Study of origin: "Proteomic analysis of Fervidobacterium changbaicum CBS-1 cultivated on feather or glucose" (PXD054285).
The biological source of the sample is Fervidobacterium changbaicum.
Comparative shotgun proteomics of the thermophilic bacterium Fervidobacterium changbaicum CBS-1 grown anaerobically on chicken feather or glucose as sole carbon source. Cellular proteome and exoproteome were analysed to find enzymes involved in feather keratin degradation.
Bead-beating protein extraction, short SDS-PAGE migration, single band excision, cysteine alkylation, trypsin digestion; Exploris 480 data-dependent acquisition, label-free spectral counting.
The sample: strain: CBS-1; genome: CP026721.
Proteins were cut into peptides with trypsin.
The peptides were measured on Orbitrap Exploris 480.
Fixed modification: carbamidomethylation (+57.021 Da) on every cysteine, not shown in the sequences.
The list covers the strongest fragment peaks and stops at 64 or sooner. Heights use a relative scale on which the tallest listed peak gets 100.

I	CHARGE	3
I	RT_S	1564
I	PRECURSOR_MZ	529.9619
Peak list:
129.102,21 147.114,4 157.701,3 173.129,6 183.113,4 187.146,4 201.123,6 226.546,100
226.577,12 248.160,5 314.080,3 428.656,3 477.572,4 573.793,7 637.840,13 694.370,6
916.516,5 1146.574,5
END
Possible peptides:
#1 VTIKDDGNLRVETK [0.90]
Modifications: none; Backbone bonds with an ion: 6 of 13
Fragment matches:
147.114,y1
248.160,y2
916.516,y8
1146.574,y10
573.793,y10^2
637.840,y11^2
694.370,y12^2
201.123,b2
129.102,y1-H2O
183.113,b2-H2O
173.129,a2